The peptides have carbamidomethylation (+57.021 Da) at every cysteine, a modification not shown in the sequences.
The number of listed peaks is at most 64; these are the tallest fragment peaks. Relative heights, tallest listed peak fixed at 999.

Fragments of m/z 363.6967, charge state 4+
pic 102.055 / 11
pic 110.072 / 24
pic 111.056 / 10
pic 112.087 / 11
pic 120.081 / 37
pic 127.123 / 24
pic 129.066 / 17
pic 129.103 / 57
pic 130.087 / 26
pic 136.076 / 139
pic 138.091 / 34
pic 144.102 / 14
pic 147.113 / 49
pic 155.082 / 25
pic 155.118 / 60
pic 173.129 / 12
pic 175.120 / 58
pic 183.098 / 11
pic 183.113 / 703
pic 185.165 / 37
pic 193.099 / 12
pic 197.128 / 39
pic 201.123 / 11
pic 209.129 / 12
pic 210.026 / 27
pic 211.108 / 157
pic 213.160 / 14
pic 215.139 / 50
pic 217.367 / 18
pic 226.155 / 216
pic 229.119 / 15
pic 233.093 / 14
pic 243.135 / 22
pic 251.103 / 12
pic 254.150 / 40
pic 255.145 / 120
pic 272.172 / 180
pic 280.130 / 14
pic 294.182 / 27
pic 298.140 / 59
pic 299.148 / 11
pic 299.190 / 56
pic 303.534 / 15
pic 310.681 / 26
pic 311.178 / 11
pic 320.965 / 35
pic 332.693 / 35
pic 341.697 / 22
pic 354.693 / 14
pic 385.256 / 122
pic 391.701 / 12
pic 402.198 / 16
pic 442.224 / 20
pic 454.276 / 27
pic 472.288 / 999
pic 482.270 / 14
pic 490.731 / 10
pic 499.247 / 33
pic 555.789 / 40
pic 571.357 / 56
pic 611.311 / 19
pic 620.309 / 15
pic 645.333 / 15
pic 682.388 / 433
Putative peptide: VLEINTHHDVFK, very likely, 90%
Mods: none
Formula: C66H102N18O19
Intensity explained: 11%
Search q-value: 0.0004
From protein: Chaperone protein HtpG (htpG, A0ABT6TJ15)
Residues: 568-579
Precursor neutral mass: 1450.758 Da
Fragment assignments:
y1-H2O 129.10
y1 147.11
y9 2+ 555.79
y3 2+ 197.13
F immonium 120.08
a2 185.17
y8 2+ 499.25
y2 294.18
y1-NH3 130.09
H immonium 110.07
y7 2+ 442.22
y10-H2O 2+ 611.31
y10 2+ 620.31
y5 645.33
b2 213.16
y6 2+ 391.70
E immonium 102.06
y8-NH3 2+ 490.73

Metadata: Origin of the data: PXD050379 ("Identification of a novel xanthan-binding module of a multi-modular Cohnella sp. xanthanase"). Organism(s): Cohnella sp. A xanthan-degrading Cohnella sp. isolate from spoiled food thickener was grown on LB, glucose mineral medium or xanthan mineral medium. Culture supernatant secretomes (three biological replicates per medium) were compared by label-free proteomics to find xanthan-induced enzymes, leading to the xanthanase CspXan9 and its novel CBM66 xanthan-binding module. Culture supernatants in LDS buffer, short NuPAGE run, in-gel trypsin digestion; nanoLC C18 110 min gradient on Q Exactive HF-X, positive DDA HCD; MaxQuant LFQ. Sample details: strain: 56 VKM B-36720; genome: JAZDQE000000000; material: culture supernatant (secretome); extract: in-gel tryptic digest. The proteins underwent trypsin digestion. Fragmentation method: HCD.